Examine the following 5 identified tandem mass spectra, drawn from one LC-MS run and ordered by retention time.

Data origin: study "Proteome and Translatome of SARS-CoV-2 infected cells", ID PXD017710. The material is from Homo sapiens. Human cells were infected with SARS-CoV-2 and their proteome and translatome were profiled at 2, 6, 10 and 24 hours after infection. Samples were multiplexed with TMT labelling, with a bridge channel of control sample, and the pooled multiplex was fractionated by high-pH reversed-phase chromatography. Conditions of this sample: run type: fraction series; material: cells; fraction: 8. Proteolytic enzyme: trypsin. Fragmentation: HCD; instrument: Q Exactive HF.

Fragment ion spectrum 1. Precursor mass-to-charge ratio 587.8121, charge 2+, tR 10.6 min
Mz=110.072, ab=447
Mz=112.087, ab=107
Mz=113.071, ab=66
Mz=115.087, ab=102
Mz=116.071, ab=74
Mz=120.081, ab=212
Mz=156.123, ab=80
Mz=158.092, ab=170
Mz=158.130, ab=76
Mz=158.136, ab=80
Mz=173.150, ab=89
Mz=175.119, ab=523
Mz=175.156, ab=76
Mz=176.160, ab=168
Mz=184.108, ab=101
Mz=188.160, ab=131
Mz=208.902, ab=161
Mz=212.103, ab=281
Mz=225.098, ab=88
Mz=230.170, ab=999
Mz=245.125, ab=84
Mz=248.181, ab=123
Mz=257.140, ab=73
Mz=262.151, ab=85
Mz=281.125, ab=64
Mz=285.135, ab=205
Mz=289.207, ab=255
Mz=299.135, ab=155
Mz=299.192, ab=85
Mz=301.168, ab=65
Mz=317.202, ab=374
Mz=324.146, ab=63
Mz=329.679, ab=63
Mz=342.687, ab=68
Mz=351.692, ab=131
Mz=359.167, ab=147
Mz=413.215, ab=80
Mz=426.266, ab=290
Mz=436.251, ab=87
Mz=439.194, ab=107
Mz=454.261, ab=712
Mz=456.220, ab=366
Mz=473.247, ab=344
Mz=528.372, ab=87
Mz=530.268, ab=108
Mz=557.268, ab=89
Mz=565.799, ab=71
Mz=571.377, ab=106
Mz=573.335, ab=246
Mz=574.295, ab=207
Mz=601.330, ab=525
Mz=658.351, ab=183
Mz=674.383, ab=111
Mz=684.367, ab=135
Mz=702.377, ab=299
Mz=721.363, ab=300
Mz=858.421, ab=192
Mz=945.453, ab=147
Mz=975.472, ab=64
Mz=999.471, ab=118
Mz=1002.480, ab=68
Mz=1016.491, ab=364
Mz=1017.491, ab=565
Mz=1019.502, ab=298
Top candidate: [TMT6plex]-SHFTPNSR (prob. 0.99)
Ion assignments:
Mz=110.072, ab=447, assignment=H immonium
Mz=112.087, ab=107, assignment=R-17 immonium
Mz=113.071, ab=66, assignment=none
Mz=115.087, ab=102, assignment=none
Mz=116.071, ab=74, assignment=none
Mz=120.081, ab=212, assignment=F immonium
Mz=156.123, ab=80, assignment=none
Mz=158.092, ab=170, assignment=y1-17
Mz=158.130, ab=76, assignment=none
Mz=158.136, ab=80, assignment=none
Mz=173.150, ab=89, assignment=none
Mz=175.119, ab=523, assignment=y1
Mz=175.156, ab=76, assignment=none
Mz=176.160, ab=168, assignment=none
Mz=184.108, ab=101, assignment=internal-PN-28
Mz=188.160, ab=131, assignment=none
Mz=208.902, ab=161, assignment=none
Mz=212.103, ab=281, assignment=internal-PN
Mz=225.098, ab=88, assignment=none
Mz=230.170, ab=999, assignment=intact tag
Mz=245.125, ab=84, assignment=y2-17
Mz=248.181, ab=123, assignment=none
Mz=257.140, ab=73, assignment=internal-HF-28
Mz=262.151, ab=85, assignment=y2
Mz=281.125, ab=64, assignment=internal-PNS-18
Mz=285.135, ab=205, assignment=internal-HF
Mz=289.207, ab=255, assignment=a1
Mz=299.135, ab=155, assignment=internal-PNS
Mz=299.192, ab=85, assignment=none
Mz=301.168, ab=65, assignment=none
Mz=317.202, ab=374, assignment=b1
Mz=324.146, ab=63, assignment=none
Mz=329.679, ab=63, assignment=none
Mz=342.687, ab=68, assignment=b4-18^2
Mz=351.692, ab=131, assignment=b4^2
Mz=359.167, ab=147, assignment=y3-17
Mz=413.215, ab=80, assignment=none
Mz=426.266, ab=290, assignment=a2
Mz=436.251, ab=87, assignment=b2-18
Mz=439.194, ab=107, assignment=none
Mz=454.261, ab=712, assignment=b2
Mz=456.220, ab=366, assignment=y4-17
Mz=473.247, ab=344, assignment=y4
Mz=528.372, ab=87, assignment=none
Mz=530.268, ab=108, assignment=none
Mz=557.268, ab=89, assignment=y5-17
Mz=565.799, ab=71, assignment=none
Mz=571.377, ab=106, assignment=none
Mz=573.335, ab=246, assignment=a3
Mz=574.295, ab=207, assignment=y5
Mz=601.330, ab=525, assignment=b3
Mz=658.351, ab=183, assignment=none
Mz=674.383, ab=111, assignment=a4
Mz=684.367, ab=135, assignment=b4-18
Mz=702.377, ab=299, assignment=b4
Mz=721.363, ab=300, assignment=y6
Mz=858.421, ab=192, assignment=y7
Mz=945.453, ab=147, assignment=none
Mz=975.472, ab=64, assignment=none
Mz=999.471, ab=118, assignment=none
Mz=1002.480, ab=68, assignment=none
Mz=1016.491, ab=364, assignment=none
Mz=1017.491, ab=565, assignment=none
Mz=1019.502, ab=298, assignment=none

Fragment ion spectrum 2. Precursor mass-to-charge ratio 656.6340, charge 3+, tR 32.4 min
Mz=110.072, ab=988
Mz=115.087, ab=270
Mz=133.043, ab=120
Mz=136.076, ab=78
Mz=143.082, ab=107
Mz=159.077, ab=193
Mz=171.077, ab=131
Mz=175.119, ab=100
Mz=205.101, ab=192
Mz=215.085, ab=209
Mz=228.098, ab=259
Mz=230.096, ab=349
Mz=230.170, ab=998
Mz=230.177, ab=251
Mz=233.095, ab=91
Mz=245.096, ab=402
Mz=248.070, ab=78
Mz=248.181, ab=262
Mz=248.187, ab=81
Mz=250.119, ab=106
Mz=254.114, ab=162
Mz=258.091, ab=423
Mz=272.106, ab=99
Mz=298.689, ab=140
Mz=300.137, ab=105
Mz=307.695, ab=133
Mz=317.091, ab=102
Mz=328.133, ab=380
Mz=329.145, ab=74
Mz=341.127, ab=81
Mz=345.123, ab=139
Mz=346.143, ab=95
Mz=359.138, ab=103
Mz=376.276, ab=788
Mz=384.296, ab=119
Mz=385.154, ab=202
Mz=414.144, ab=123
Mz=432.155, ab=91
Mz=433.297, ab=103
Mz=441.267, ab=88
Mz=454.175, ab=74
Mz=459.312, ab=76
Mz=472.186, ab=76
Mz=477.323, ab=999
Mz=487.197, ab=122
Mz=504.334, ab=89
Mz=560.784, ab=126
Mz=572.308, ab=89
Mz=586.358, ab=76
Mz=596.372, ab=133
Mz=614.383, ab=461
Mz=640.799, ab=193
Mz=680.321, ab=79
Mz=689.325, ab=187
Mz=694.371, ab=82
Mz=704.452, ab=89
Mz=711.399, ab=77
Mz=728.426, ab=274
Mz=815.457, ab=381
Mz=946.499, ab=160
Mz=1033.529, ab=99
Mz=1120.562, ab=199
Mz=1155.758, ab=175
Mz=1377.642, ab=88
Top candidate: [Acetyl]-AMTGSTPC[Carbamidomethyl]SSMSNHTK[TMT6plex] (prob. 0.99)
Ion assignments:
Mz=110.072, ab=988, assignment=H immonium
Mz=115.087, ab=270, assignment=none
Mz=133.043, ab=120, assignment=C(cam) immonium
Mz=136.076, ab=78, assignment=none
Mz=143.082, ab=107, assignment=none
Mz=159.077, ab=193, assignment=internal-TG
Mz=171.077, ab=131, assignment=none
Mz=175.119, ab=100, assignment=none
Mz=205.101, ab=192, assignment=internal-MT-28
Mz=215.085, ab=209, assignment=internal-MT-18
Mz=228.098, ab=259, assignment=none
Mz=230.096, ab=349, assignment=internal-PC[Carbamidomethyl]-28
Mz=230.170, ab=998, assignment=intact tag
Mz=230.177, ab=251, assignment=none
Mz=233.095, ab=91, assignment=internal-MT
Mz=245.096, ab=402, assignment=b2
Mz=248.070, ab=78, assignment=internal-C[Carbamidomethyl]S
Mz=248.181, ab=262, assignment=none
Mz=248.187, ab=81, assignment=none
Mz=250.119, ab=106, assignment=none
Mz=254.114, ab=162, assignment=none
Mz=258.091, ab=423, assignment=internal-PC[Carbamidomethyl]
Mz=272.106, ab=99, assignment=none
Mz=298.689, ab=140, assignment=y3-18^2
Mz=300.137, ab=105, assignment=none
Mz=307.695, ab=133, assignment=y3^2
Mz=317.091, ab=102, assignment=none
Mz=328.133, ab=380, assignment=b3-18
Mz=329.145, ab=74, assignment=none
Mz=341.127, ab=81, assignment=internal-TPC[Carbamidomethyl]-18
Mz=345.123, ab=139, assignment=internal-PC[Carbamidomethyl]S
Mz=346.143, ab=95, assignment=b3
Mz=359.138, ab=103, assignment=internal-TPC[Carbamidomethyl]
Mz=376.276, ab=788, assignment=y1
Mz=384.296, ab=119, assignment=none
Mz=385.154, ab=202, assignment=b4-18
Mz=414.144, ab=123, assignment=none
Mz=432.155, ab=91, assignment=internal-PC[Carbamidomethyl]SS
Mz=433.297, ab=103, assignment=none
Mz=441.267, ab=88, assignment=none
Mz=454.175, ab=74, assignment=none
Mz=459.312, ab=76, assignment=y2-18
Mz=472.186, ab=76, assignment=b5-18
Mz=477.323, ab=999, assignment=y2
Mz=487.197, ab=122, assignment=none
Mz=504.334, ab=89, assignment=none
Mz=560.784, ab=126, assignment=y8^2
Mz=572.308, ab=89, assignment=none
Mz=586.358, ab=76, assignment=none
Mz=596.372, ab=133, assignment=y3-18
Mz=614.383, ab=461, assignment=y3
Mz=640.799, ab=193, assignment=y9^2
Mz=680.321, ab=79, assignment=y10-18^2
Mz=689.325, ab=187, assignment=y10^2
Mz=694.371, ab=82, assignment=none
Mz=704.452, ab=89, assignment=none
Mz=711.399, ab=77, assignment=y4-17
Mz=728.426, ab=274, assignment=y4
Mz=815.457, ab=381, assignment=y5
Mz=946.499, ab=160, assignment=y6
Mz=1033.529, ab=99, assignment=y7
Mz=1120.562, ab=199, assignment=y8
Mz=1155.758, ab=175, assignment=none
Mz=1377.642, ab=88, assignment=y10

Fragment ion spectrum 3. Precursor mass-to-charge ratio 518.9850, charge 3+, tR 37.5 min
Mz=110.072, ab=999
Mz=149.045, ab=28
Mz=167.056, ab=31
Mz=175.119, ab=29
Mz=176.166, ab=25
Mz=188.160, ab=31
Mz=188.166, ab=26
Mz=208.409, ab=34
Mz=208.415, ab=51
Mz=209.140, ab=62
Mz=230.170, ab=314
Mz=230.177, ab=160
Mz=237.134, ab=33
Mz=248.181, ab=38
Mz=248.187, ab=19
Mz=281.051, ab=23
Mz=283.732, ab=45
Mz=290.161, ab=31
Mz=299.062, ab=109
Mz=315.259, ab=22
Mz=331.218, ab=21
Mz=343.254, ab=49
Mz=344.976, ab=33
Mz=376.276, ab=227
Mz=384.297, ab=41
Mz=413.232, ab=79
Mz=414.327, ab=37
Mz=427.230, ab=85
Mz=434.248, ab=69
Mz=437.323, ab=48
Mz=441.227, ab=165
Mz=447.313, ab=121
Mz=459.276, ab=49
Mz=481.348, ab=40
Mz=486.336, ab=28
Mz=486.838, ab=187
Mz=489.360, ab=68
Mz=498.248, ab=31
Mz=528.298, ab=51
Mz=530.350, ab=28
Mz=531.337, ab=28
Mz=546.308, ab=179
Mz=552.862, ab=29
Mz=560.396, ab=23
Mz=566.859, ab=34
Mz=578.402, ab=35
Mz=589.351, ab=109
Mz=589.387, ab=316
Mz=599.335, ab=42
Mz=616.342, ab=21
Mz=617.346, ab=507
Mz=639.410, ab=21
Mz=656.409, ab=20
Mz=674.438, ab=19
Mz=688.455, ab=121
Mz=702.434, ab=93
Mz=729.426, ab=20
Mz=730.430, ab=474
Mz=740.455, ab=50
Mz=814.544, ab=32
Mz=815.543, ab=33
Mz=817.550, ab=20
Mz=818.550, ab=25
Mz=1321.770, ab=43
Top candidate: [TMT6plex]-TGASALHVAAAK[TMT6plex] (prob. 0.99)
Ion assignments:
Mz=110.072, ab=999, assignment=H immonium
Mz=149.045, ab=28, assignment=none
Mz=167.056, ab=31, assignment=none
Mz=175.119, ab=29, assignment=none
Mz=176.166, ab=25, assignment=none
Mz=188.160, ab=31, assignment=none
Mz=188.166, ab=26, assignment=none
Mz=208.409, ab=34, assignment=none
Mz=208.415, ab=51, assignment=none
Mz=209.140, ab=62, assignment=internal-HV-28
Mz=230.170, ab=314, assignment=intact tag
Mz=230.177, ab=160, assignment=none
Mz=237.134, ab=33, assignment=internal-HV
Mz=248.181, ab=38, assignment=none
Mz=248.187, ab=19, assignment=none
Mz=281.051, ab=23, assignment=none
Mz=283.732, ab=45, assignment=none
Mz=290.161, ab=31, assignment=none
Mz=299.062, ab=109, assignment=none
Mz=315.259, ab=22, assignment=none
Mz=331.218, ab=21, assignment=b1
Mz=343.254, ab=49, assignment=none
Mz=344.976, ab=33, assignment=none
Mz=376.276, ab=227, assignment=y1
Mz=384.297, ab=41, assignment=none
Mz=413.232, ab=79, assignment=none
Mz=414.327, ab=37, assignment=none
Mz=427.230, ab=85, assignment=none
Mz=434.248, ab=69, assignment=b7^2
Mz=437.323, ab=48, assignment=none
Mz=441.227, ab=165, assignment=none
Mz=447.313, ab=121, assignment=y2
Mz=459.276, ab=49, assignment=b3
Mz=481.348, ab=40, assignment=none
Mz=486.336, ab=28, assignment=none
Mz=486.838, ab=187, assignment=none
Mz=489.360, ab=68, assignment=none
Mz=498.248, ab=31, assignment=none
Mz=528.298, ab=51, assignment=b4-18
Mz=530.350, ab=28, assignment=none
Mz=531.337, ab=28, assignment=none
Mz=546.308, ab=179, assignment=b4
Mz=552.862, ab=29, assignment=none
Mz=560.396, ab=23, assignment=none
Mz=566.859, ab=34, assignment=none
Mz=578.402, ab=35, assignment=none
Mz=589.351, ab=109, assignment=a5
Mz=589.387, ab=316, assignment=y4
Mz=599.335, ab=42, assignment=b5-18
Mz=616.342, ab=21, assignment=none
Mz=617.346, ab=507, assignment=b5
Mz=639.410, ab=21, assignment=none
Mz=656.409, ab=20, assignment=none
Mz=674.438, ab=19, assignment=none
Mz=688.455, ab=121, assignment=y5
Mz=702.434, ab=93, assignment=a6
Mz=729.426, ab=20, assignment=none
Mz=730.430, ab=474, assignment=b6
Mz=740.455, ab=50, assignment=none
Mz=814.544, ab=32, assignment=none
Mz=815.543, ab=33, assignment=none
Mz=817.550, ab=20, assignment=none
Mz=818.550, ab=25, assignment=none
Mz=1321.770, ab=43, assignment=none

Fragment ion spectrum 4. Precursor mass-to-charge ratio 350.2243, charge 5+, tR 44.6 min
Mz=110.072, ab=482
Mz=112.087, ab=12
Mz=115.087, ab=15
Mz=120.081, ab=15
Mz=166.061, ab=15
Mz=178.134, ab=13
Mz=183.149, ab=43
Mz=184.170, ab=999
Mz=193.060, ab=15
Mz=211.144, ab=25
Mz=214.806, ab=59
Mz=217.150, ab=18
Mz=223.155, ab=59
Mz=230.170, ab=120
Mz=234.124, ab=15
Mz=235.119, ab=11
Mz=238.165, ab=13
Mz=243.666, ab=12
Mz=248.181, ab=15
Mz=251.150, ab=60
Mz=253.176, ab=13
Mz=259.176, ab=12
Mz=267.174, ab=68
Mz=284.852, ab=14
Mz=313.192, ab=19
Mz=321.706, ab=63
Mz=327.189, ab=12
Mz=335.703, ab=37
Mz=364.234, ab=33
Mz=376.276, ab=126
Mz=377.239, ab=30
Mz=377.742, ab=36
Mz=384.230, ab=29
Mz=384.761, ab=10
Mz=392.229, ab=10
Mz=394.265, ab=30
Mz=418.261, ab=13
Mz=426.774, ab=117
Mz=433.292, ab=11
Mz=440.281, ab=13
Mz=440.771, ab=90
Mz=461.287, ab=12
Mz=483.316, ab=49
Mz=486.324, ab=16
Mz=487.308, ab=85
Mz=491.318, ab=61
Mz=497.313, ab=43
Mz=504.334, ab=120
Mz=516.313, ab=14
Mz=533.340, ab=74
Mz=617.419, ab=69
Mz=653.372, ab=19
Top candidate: [TMT6plex]-FRHPLLHIQK[TMT6plex] (prob. 0.99)
Ion assignments:
Mz=110.072, ab=482, assignment=H immonium
Mz=112.087, ab=12, assignment=R-17 immonium
Mz=115.087, ab=15, assignment=none
Mz=120.081, ab=15, assignment=F immonium
Mz=166.061, ab=15, assignment=none
Mz=178.134, ab=13, assignment=none
Mz=183.149, ab=43, assignment=internal-PL-28
Mz=184.170, ab=999, assignment=none
Mz=193.060, ab=15, assignment=none
Mz=211.144, ab=25, assignment=internal-PL
Mz=214.806, ab=59, assignment=none
Mz=217.150, ab=18, assignment=none
Mz=223.155, ab=59, assignment=internal-LH-28
Mz=230.170, ab=120, assignment=intact tag
Mz=234.124, ab=15, assignment=none
Mz=235.119, ab=11, assignment=internal-HP
Mz=238.165, ab=13, assignment=none
Mz=243.666, ab=12, assignment=none
Mz=248.181, ab=15, assignment=none
Mz=251.150, ab=60, assignment=internal-LH
Mz=253.176, ab=13, assignment=none
Mz=259.176, ab=12, assignment=none
Mz=267.174, ab=68, assignment=b2^2
Mz=284.852, ab=14, assignment=none
Mz=313.192, ab=19, assignment=none
Mz=321.706, ab=63, assignment=none
Mz=327.189, ab=12, assignment=b3-17^2
Mz=335.703, ab=37, assignment=b3^2
Mz=364.234, ab=33, assignment=internal-LLH
Mz=376.276, ab=126, assignment=y1
Mz=377.239, ab=30, assignment=b1
Mz=377.742, ab=36, assignment=y4^2
Mz=384.230, ab=29, assignment=b4^2
Mz=384.761, ab=10, assignment=none
Mz=392.229, ab=10, assignment=none
Mz=394.265, ab=30, assignment=none
Mz=418.261, ab=13, assignment=none
Mz=426.774, ab=117, assignment=none
Mz=433.292, ab=11, assignment=none
Mz=440.281, ab=13, assignment=none
Mz=440.771, ab=90, assignment=b5^2
Mz=461.287, ab=12, assignment=internal-HPLL
Mz=483.316, ab=49, assignment=none
Mz=486.324, ab=16, assignment=y2-18
Mz=487.308, ab=85, assignment=y2-17
Mz=491.318, ab=61, assignment=none
Mz=497.313, ab=43, assignment=b6^2
Mz=504.334, ab=120, assignment=y2
Mz=516.313, ab=14, assignment=b2-17
Mz=533.340, ab=74, assignment=b2
Mz=617.419, ab=69, assignment=y3
Mz=653.372, ab=19, assignment=b3-17

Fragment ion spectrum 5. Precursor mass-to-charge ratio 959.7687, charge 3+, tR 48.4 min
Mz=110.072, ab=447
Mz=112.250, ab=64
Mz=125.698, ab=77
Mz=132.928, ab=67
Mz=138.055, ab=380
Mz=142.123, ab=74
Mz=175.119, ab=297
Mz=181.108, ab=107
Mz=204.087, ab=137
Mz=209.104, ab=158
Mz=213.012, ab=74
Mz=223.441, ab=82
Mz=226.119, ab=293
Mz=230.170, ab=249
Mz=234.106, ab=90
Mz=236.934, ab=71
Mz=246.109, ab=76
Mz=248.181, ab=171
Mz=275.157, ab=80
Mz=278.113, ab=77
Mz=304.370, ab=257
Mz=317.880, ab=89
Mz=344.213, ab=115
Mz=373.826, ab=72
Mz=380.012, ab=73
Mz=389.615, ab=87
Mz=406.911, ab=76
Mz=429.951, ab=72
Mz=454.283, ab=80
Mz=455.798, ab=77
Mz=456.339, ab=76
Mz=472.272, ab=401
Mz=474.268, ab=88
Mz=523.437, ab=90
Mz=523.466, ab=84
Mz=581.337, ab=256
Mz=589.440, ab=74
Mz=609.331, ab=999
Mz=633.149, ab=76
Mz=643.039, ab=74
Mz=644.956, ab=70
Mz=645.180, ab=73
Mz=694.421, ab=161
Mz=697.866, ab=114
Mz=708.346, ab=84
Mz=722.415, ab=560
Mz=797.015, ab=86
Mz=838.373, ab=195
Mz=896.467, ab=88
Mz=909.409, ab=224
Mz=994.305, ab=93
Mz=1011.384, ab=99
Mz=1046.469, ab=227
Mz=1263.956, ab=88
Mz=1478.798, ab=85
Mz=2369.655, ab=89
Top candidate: [TMT6plex]-NQHIPQYC[Carbamidomethyl]GSC[Carbamidomethyl]WAHASTSAMADR (prob. 0.90)
Ion assignments:
Mz=110.072, ab=447, assignment=H immonium
Mz=112.250, ab=64, assignment=none
Mz=125.698, ab=77, assignment=none
Mz=132.928, ab=67, assignment=none
Mz=138.055, ab=380, assignment=none
Mz=142.123, ab=74, assignment=none
Mz=175.119, ab=297, assignment=y1
Mz=181.108, ab=107, assignment=internal-AH-28
Mz=204.087, ab=137, assignment=none
Mz=209.104, ab=158, assignment=internal-AH
Mz=213.012, ab=74, assignment=none
Mz=223.441, ab=82, assignment=none
Mz=226.119, ab=293, assignment=internal-PQ
Mz=230.170, ab=249, assignment=intact tag
Mz=234.106, ab=90, assignment=none
Mz=236.934, ab=71, assignment=none
Mz=246.109, ab=76, assignment=none
Mz=248.181, ab=171, assignment=none
Mz=275.157, ab=80, assignment=none
Mz=278.113, ab=77, assignment=none
Mz=304.370, ab=257, assignment=none
Mz=317.880, ab=89, assignment=none
Mz=344.213, ab=115, assignment=b1
Mz=373.826, ab=72, assignment=none
Mz=380.012, ab=73, assignment=none
Mz=389.615, ab=87, assignment=none
Mz=406.911, ab=76, assignment=none
Mz=429.951, ab=72, assignment=none
Mz=454.283, ab=80, assignment=none
Mz=455.798, ab=77, assignment=none
Mz=456.339, ab=76, assignment=none
Mz=472.272, ab=401, assignment=b2
Mz=474.268, ab=88, assignment=b6^2
Mz=523.437, ab=90, assignment=none
Mz=523.466, ab=84, assignment=none
Mz=581.337, ab=256, assignment=a3
Mz=589.440, ab=74, assignment=none
Mz=609.331, ab=999, assignment=b3
Mz=633.149, ab=76, assignment=none
Mz=643.039, ab=74, assignment=none
Mz=644.956, ab=70, assignment=none
Mz=645.180, ab=73, assignment=none
Mz=694.421, ab=161, assignment=a4
Mz=697.866, ab=114, assignment=none
Mz=708.346, ab=84, assignment=none
Mz=722.415, ab=560, assignment=b4
Mz=797.015, ab=86, assignment=none
Mz=838.373, ab=195, assignment=y8
Mz=896.467, ab=88, assignment=none
Mz=909.409, ab=224, assignment=y9
Mz=994.305, ab=93, assignment=none
Mz=1011.384, ab=99, assignment=none
Mz=1046.469, ab=227, assignment=y10
Mz=1263.956, ab=88, assignment=none
Mz=1478.798, ab=85, assignment=none
Mz=2369.655, ab=89, assignment=none